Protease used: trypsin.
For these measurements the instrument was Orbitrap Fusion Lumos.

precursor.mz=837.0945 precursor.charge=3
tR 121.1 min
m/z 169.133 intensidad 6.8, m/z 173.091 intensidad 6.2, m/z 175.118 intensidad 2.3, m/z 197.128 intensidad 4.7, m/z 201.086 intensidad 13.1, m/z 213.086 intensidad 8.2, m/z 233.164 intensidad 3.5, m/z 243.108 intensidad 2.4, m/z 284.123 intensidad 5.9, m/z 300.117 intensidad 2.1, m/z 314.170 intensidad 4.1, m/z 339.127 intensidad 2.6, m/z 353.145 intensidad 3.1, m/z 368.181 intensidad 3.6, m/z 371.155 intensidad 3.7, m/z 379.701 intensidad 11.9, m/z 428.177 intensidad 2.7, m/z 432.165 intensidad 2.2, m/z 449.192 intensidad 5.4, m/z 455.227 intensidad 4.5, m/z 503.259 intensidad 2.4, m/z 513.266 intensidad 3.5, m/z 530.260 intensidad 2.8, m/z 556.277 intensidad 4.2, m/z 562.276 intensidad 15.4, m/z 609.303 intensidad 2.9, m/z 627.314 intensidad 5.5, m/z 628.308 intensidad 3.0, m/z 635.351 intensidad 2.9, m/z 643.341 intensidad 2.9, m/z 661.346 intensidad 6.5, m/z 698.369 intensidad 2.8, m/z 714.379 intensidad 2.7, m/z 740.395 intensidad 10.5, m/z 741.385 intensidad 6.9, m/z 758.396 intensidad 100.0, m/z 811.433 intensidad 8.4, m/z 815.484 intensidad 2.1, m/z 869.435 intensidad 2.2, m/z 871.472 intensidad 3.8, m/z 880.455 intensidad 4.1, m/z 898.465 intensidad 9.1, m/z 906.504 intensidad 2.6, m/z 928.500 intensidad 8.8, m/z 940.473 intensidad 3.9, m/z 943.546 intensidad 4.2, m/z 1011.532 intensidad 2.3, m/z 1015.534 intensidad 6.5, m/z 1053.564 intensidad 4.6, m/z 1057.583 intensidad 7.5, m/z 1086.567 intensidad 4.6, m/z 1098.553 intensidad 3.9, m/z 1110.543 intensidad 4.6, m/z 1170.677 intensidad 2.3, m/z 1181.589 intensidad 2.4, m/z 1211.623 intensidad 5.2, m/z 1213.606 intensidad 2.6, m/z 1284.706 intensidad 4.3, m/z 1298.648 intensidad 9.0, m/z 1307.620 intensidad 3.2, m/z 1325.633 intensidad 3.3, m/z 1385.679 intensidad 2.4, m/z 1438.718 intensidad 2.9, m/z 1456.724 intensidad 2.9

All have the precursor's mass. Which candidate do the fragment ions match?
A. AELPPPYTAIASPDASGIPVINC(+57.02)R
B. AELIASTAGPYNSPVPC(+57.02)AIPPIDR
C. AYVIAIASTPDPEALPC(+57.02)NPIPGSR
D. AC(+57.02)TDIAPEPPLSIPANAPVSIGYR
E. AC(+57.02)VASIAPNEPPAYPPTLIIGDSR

AELPPPYTAIASPDASGIPVINC(+57.02)R (A). How many b and y ions match? 20 for A, 5 for B, 3 for C, 1 for D and 2 for E.

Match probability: 0.99
Identified fragments: 758.396 (y6), 562.276 (y4), 201.086 (b2), 379.701 (y6^2), 1298.648 (y12), 928.500 (y8), 213.086 (int PD), 169.133 (int PV-CO), 1015.534 (y9), 661.346 (y5), 173.091 (a2), 284.123 (int PDA), 627.314 (int PPPYTA), 449.192 (y3), 1211.623 (b12), 197.128 (int PV), 1053.564 (b10), 1086.567 (y10), 455.227 (int PPPY), 556.277 (int PPPYT), 314.170 (b3), 1098.553 (y21^2), 940.473 (b9), 871.472 (y7), 371.155 (int ASPD), 643.341 (int PPYTAI), 1456.724 (y14), 1438.718 (y14-H2O), 530.260 (int PPYTA), 428.177 (int PDASG), 1385.679 (y13), 175.118 (y1), 869.435 (b8), 432.165 (y3-NH3), 300.117 (int SPD)